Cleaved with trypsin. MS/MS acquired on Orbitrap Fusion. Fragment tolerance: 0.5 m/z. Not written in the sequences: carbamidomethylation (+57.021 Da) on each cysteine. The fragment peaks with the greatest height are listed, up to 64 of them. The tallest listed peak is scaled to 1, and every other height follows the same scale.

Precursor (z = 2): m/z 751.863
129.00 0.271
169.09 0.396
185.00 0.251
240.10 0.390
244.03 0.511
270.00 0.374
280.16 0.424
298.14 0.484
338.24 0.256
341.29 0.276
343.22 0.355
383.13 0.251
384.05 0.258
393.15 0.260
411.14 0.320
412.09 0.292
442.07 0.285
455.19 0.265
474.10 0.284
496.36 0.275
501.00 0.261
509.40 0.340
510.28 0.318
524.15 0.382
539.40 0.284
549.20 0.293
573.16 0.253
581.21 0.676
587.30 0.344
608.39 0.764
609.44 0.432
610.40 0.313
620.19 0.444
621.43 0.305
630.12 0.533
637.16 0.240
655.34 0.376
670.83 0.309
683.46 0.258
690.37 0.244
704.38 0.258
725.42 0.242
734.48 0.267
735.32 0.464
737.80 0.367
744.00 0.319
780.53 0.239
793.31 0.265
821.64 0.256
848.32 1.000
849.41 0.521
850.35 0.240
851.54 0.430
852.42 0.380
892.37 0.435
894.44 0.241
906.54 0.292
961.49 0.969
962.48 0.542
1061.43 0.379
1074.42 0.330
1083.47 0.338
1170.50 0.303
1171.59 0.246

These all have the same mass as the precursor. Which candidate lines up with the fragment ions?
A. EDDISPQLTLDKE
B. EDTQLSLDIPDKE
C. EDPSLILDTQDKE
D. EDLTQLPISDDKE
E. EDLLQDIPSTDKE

The answer is C.

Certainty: 99%
Matched peaks: b4-18 = 411.14 | b5-18 = 524.15 | y10(2+) = 581.21 | y5 = 620.19 | y11(2+) = 630.12 | b6 = 655.34 | y6 = 735.32 | y7 = 848.32 | y7+i = 849.41 | y8 = 961.49 | y8+i = 962.48 | y9 = 1074.42